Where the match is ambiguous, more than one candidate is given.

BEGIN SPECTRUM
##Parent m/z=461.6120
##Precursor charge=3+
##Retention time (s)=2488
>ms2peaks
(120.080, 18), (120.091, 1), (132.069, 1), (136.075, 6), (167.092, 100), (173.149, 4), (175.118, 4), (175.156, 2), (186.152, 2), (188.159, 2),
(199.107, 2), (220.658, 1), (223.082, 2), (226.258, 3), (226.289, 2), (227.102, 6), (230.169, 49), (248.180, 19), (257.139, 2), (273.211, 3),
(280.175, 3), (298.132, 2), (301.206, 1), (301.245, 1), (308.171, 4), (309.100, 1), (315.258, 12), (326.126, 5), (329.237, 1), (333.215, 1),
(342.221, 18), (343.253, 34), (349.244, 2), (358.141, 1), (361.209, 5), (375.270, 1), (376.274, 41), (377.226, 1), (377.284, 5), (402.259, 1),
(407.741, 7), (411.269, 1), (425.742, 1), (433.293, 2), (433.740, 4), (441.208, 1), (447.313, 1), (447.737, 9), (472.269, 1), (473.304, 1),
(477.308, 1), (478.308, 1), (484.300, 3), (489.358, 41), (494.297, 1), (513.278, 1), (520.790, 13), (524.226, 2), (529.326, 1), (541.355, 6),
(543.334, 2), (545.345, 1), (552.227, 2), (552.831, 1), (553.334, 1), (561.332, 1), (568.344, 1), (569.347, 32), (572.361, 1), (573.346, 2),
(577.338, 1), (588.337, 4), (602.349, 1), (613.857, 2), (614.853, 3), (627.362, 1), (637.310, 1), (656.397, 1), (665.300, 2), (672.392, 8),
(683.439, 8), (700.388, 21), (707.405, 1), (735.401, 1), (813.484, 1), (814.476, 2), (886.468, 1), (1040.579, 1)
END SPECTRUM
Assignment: (tmt)-IPEMH(cam)LK(tmt)
Reliability: probable
Modifications: a TMT 6/10/11-plex tag on the N-terminus, carbamidomethylation on H5 and a TMT 6/10/11-plex tag on K7
Elemental formula: C57[13C]8H109N13[15N]2O15S
Matched intensity: 56%
Backbone bonds with an ion: 6 of 6
Protein: Neuroblast differentiation-associated protein AHNAK (AHNAK, Q09666)
Location: 3735-3741
Explained peaks: 376.274 is y1+, 489.358 is y2+, 683.439 is y3+, 342.221 is y3++, 814.476 is y4+, 407.741 is y4++, 472.269 is y5++, 1040.579 is y6+, 520.790 is y6++, 343.253 is b1+, 569.347 is b3+, 700.388 is b4+, 447.737 is b5++, 315.258 is a1+, 541.355 is a3+, 672.392 is a4+, 199.107 is int PE-CO, 227.102 is int PE, 280.175 is int H(cam)L-CO, 298.132 is int MH(cam)-CO, 308.171 is int H(cam)L, 326.126 is int MH(cam), 358.141 is int PEM, 230.169 is whole tag

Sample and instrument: The sample originates from Homo sapiens. Experimental condition: strain: SaOS-2; material: osteosarcoma cells; tmt mix: MST4 overexpression and empty vector control, three replicates each. The proteins had been digested by trypsin. Fragmentation was carried out by HCD, with Orbitrap Fusion as the instrument.